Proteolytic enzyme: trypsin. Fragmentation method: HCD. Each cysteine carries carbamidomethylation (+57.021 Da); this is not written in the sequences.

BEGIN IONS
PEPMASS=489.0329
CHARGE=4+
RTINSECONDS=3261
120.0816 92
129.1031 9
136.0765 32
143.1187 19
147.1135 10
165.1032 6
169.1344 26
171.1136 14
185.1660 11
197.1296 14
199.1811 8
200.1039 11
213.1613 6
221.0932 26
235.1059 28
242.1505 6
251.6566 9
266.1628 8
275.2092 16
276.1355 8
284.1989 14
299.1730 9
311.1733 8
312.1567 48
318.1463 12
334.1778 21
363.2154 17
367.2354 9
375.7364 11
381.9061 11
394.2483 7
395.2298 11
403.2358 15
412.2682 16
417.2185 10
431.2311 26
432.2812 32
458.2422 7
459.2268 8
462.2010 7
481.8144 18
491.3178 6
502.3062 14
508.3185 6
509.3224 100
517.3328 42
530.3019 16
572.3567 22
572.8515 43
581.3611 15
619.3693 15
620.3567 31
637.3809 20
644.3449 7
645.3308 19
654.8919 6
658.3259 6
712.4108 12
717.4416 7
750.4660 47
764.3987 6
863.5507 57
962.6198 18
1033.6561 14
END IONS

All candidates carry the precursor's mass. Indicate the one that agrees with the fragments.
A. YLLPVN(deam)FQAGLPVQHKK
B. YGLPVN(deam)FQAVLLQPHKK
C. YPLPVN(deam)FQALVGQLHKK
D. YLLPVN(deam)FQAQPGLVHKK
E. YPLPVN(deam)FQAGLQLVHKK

Selected: B, YGLPVN(deam)FQAVLLQPHKK. How many b and y ions match? 3 for A, 21 for B, 3 for C, 4 for D and 4 for E.

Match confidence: 90%
Alternative assignments: YGLPVNFQAVLLQPHKK at M+1 - 5%
Ions assigned, assuming the first: 509.32 (y4), 120.08 (immonium F), 863.55 (y7), 312.16 (internal PVN(deam)), 750.47 (y6), 572.85 (y10-NH3^2), 517.33 (y9^2), 136.08 (immonium Y), 432.28 (y7^2), 620.36 (y5-NH3), 169.13 (internal PV-CO), 431.23 (b4), 221.09 (b2), 334.18 (b3), 637.38 (y5), 645.33 (b6), 143.12 (internal GL-CO), 962.62 (y8), 481.81 (y8^2), 363.22 (internal PHK), 530.30 (b5), 275.21 (y2), 412.27 (y3), 581.36 (y10^2), 403.24 (a4), 171.11 (internal GL), 502.31 (a5), 284.20 (internal AVL), 1033.66 (y9), 197.13 (internal PV), 712.41 (y12^2), 375.74 (y6^2), 185.17 (internal VL-CO), 200.10 (internal QA), 147.11 (y1), 299.17 (internal QAV), 367.24 (internal GLPV), 129.10 (y1-H2O), 459.23 (internal PVN(deam)F), 276.14 (internal FQ), 266.16 (internal HK), 462.20 (internal N(deam)FQA), 213.16 (internal VL), 654.89 (y11^2), 658.33 (internal PVN(deam)FQA), 242.15 (internal LQ)